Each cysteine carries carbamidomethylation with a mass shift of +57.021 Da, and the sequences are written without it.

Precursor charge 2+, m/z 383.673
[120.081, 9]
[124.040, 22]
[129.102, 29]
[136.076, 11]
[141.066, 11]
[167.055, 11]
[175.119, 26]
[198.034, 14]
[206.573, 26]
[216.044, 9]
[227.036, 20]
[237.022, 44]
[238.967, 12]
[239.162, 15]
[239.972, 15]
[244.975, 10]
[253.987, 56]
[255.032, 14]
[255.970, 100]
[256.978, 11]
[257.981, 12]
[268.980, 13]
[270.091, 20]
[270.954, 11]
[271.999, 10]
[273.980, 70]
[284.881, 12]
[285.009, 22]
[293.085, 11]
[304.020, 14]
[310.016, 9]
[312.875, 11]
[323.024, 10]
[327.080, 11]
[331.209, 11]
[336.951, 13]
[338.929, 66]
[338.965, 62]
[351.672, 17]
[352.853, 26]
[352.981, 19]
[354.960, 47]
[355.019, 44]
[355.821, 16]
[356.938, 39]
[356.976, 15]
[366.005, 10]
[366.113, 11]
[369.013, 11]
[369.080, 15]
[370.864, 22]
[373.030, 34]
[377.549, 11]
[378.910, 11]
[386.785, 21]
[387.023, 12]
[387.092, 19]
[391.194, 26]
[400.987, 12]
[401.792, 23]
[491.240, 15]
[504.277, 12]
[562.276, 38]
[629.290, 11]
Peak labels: 175.119 -> y1+, 331.209 -> y3+, 491.240 -> y4+, 562.276 -> y5+, 141.066 -> b2-CH4SO+, 351.672 -> precursor-CH4SO++
ID: GM[+15.9949]ACVGR, fairly high, 90%
Mods: oxidation on M2 | Formula: C28H51N11O10S2 | Matched intensity: 8% | Bonds covered: 4 of 6 | Measured neutral mass: 765.331 Da | Order not shown by the fragments: G1-M2, V5-G6

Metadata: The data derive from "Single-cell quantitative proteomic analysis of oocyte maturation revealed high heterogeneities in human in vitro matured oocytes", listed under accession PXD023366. Origin (species): Homo sapiens. Recorded for this sample: material: oocyte (single cell); time: germinal vesicle stage; treatment: none (immature). The proteins were cleaved with trypsin. Acquisition: HCD on Q Exactive HF.